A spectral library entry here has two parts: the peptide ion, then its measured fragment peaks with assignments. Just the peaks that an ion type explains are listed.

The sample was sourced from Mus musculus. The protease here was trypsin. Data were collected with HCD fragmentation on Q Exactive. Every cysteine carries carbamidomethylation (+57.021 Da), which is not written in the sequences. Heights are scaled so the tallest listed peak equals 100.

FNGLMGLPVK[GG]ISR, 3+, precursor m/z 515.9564
- m/z 120.081; h 100; assignment Imm-F
- m/z 813.491; h 93; assignment y6
- m/z 407.250; h 79; assignment y6²⁺
- m/z 617.371; h 35; assignment y4
- m/z 716.442; h 21; assignment y5
- m/z 375.233; h 18; assignment y3
- m/z 983.594; h 17; assignment y8
- m/z 169.133; h 16; assignment internal PV-CO
- m/z 262.151; h 13; assignment y2
- m/z 262.118; h 11; assignment b2
- m/z 175.118; h 11; assignment y1
- m/z 319.140; h 9; assignment b3
- m/z 245.091; h 8; assignment b2-NH3
- m/z 1114.635; h 8; assignment y9
- m/z 285.156; h 7; assignment internal NGL
- m/z 603.256; h 7; assignment b6-NH3
- m/z 302.152; h 7; assignment internal GLM
- m/z 197.128; h 6; assignment internal PV
- m/z 359.174; h 6; assignment internal GLMG
- m/z 172.072; h 6; assignment internal NG
- m/z 189.069; h 6; assignment internal MG
- m/z 439.266; h 5; assignment internal PVK[GG]
- m/z 926.577; h 4; assignment y7
- m/z 234.123; h 4; assignment a2
- m/z 309.190; h 4; assignment y4²⁺
Certainty: firm, 99%

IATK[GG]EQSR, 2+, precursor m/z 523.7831
- m/z 86.097; h 100; assignment Imm-L/I
- m/z 862.439; h 80; assignment y6
- m/z 431.722; h 56; assignment y6²⁺
- m/z 519.250; h 46; assignment y4
- m/z 157.134; h 44; assignment a2
- m/z 933.475; h 38; assignment y7
- m/z 185.128; h 37; assignment b2
- m/z 761.392; h 27; assignment y5
- m/z 467.240; h 26; assignment y7²⁺
- m/z 458.236; h 24; assignment y7-H2O²⁺
- m/z 422.717; h 21; assignment y6-H2O²⁺
- m/z 514.778; h 20; assignment precursor-H2O²⁺
- m/z 381.199; h 16; assignment y5²⁺
- m/z 390.209; h 15; assignment y3
- m/z 262.151; h 13; assignment y2
- m/z 175.119; h 10; assignment y1
- m/z 344.193; h 4; assignment internal TK[GG]
Certainty: firm, 99%

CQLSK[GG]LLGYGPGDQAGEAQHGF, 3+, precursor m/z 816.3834
- m/z 289.096; h 100; assignment b2
- m/z 607.264; h 90; assignment y12²⁺
- m/z 745.326; h 80; assignment y7
- m/z 635.775; h 67; assignment y13²⁺
- m/z 1213.524; h 63; assignment y12
- m/z 360.162; h 56; assignment y3
- m/z 1270.544; h 53; assignment y13
- m/z 402.181; h 49; assignment b3
- m/z 1490.632; h 33; assignment y15
- m/z 559.263; h 28; assignment y5
- m/z 927.391; h 26; assignment y9-NH3
- m/z 944.423; h 24; assignment y9
- m/z 1116.466; h 23; assignment y11
- m/z 272.069; h 22; assignment b2-NH3
- m/z 327.130; h 21; assignment internal GPGD
- m/z 957.526; h 19; assignment b7
- m/z 270.108; h 18; assignment internal PGD
- m/z 471.199; h 17; assignment b4-H2O
- m/z 556.344; h 17; assignment internal LSK[GG]L
- m/z 844.430; h 17; assignment b6
- m/z 1177.604; h 15; assignment b9
- m/z 1234.630; h 15; assignment b10
- m/z 1059.441; h 14; assignment y10
- m/z 598.756; h 14; assignment y12-NH3²⁺
- m/z 489.210; h 13; assignment b4
- m/z 398.166; h 12; assignment internal PGDQ
- m/z 1603.714; h 12; assignment y16
- m/z 488.225; h 11; assignment y4
- m/z 1433.606; h 10; assignment y14
- m/z 469.313; h 10; assignment internal K[GG]LL
- m/z 688.307; h 9; assignment y6
- m/z 443.261; h 9; assignment internal LSK[GG]
Certainty: firm, 99%

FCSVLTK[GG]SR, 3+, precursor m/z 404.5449
- m/z 120.081; h 100; assignment Imm-F
- m/z 86.097; h 56; assignment Imm-L/I
- m/z 605.335; h 47; assignment y4
- m/z 262.150; h 34; assignment y2
- m/z 504.288; h 29; assignment y3
- m/z 159.113; h 22; assignment internal SV-CO
- m/z 308.106; h 20; assignment b2
- m/z 377.127; h 18; assignment b3-H2O
- m/z 476.196; h 18; assignment b4-H2O
- m/z 718.419; h 16; assignment y5
- m/z 187.108; h 11; assignment internal SV
- m/z 395.138; h 11; assignment b3
- m/z 175.119; h 10; assignment y1
- m/z 329.127; h 8; assignment internal CSV-H2O
- m/z 248.070; h 7; assignment internal CS
- m/z 347.138; h 7; assignment internal CSV
- m/z 700.408; h 7; assignment y5-H2O
- m/z 280.111; h 7; assignment a2
- m/z 133.043; h 6; assignment Imm-C(cam)
- m/z 494.206; h 5; assignment b4
- m/z 303.171; h 5; assignment y4²⁺
- m/z 220.074; h 5; assignment internal CS-CO
- m/z 466.213; h 4; assignment a4
Certainty: firm, 99%